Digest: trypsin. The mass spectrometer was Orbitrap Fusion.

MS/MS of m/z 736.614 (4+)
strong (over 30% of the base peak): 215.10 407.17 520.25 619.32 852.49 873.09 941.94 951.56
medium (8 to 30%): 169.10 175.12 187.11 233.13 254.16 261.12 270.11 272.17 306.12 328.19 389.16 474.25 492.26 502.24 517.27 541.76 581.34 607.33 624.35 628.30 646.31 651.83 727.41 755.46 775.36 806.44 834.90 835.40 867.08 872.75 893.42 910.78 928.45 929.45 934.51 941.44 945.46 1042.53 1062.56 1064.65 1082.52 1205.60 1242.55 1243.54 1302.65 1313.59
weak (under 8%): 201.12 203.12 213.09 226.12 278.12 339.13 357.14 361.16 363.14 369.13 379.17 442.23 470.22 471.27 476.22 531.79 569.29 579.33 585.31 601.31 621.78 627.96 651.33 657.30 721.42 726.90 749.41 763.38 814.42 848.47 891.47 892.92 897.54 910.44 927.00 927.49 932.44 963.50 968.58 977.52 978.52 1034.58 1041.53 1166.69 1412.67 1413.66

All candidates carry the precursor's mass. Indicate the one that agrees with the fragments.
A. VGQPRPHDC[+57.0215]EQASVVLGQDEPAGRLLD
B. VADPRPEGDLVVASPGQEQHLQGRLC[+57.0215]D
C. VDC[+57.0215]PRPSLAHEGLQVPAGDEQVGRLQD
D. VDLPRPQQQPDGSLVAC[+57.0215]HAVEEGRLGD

Option D: VDLPRPQQQPDGSLVAC[+57.0215]HAVEEGRLGD.

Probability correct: 0.99
Annotated peaks: 517.27 y5+, 646.31 y6+, 775.36 y7+, 945.46 y9+, 1082.52 y10+, 541.76 y10++, 1242.55 y11+, 621.78 y11++, 1313.59 y12+, 657.30 y12++, 1412.67 y13+, 763.38 y14++, 835.40 y16++, 892.92 y17++, 941.44 y18++, 627.96 y18+++, 872.75 y24+++, 910.44 y25+++, 215.10 b2+, 328.19 b3+, 581.34 b5+, 806.44 b7+, 934.51 b8+, 1062.56 b9+, 531.79 b9++, 628.30 y6-H2O+, 379.17 y7-H2O++, 928.45 y9-NH3+, 932.44 y18-H2O++, 1413.66 y26-H2O++, 187.11 a2+, 1034.58 a9+, 270.11 PDG internal, 357.14 PDGS internal, 369.13 AC[+57.0215]H internal, 470.22 PDGSL internal, 569.29 PDGSLV internal, 607.33 PRPQQ internal, 873.09 y24+++ isotope, 893.42 y17++ isotope, 929.45 y9-NH3+ isotope, 941.94 y18++ isotope